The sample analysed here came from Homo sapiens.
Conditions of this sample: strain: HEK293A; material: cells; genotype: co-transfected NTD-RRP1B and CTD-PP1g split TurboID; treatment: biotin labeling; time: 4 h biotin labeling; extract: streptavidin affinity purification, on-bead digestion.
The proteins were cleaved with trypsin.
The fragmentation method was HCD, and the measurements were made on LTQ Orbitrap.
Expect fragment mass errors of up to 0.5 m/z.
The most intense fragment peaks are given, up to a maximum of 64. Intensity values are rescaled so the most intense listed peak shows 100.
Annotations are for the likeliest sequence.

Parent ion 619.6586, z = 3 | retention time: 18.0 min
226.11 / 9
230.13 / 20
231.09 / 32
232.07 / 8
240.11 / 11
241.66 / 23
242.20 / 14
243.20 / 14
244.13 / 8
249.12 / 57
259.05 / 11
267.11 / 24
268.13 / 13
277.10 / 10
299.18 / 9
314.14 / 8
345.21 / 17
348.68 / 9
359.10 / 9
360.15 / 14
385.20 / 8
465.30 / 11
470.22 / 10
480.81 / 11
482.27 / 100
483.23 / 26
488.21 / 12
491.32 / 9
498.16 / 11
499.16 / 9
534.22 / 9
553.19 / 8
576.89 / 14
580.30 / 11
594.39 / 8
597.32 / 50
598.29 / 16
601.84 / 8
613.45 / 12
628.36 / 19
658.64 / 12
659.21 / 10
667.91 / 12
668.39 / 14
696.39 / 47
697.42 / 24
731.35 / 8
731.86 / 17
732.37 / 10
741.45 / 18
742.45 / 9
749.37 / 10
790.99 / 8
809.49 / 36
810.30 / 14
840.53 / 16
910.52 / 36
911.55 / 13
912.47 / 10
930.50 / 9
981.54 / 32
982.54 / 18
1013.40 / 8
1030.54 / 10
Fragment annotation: 482.27 y(4), 249.12 a(2), 597.32 y(5), 696.39 y(6), 809.49 y(7), 910.52 y(8), 981.54 y(9), 483.23 y(4) isotope, 697.42 y(6) isotope, 241.66 y(4) 2+, 982.54 y(9) isotope, 345.21 y(3), 598.29 y(5) isotope, 360.15 b(3)-H2O, 810.30 y(7) isotope, 911.55 y(8) isotope, 488.21 b(4)-H2O, 465.30 y(4)-NH3 or b(8)-H2O 2+, 580.30 y(5)-NH3, 277.10 b(2), 1030.54 b(9)-H2O, 348.68 y(6) 2+, 491.32 y(9) 2+, 790.99 y(14) 2+
Candidate sequences:
* EFTQQNKATLVDHGIR (very high, 99%)
Mods: none
Monoisotopic mass: 1855.9541 Da
Share of listed intensity explained: 56%
Bond coverage: 8 of 15
Organism: Homo sapiens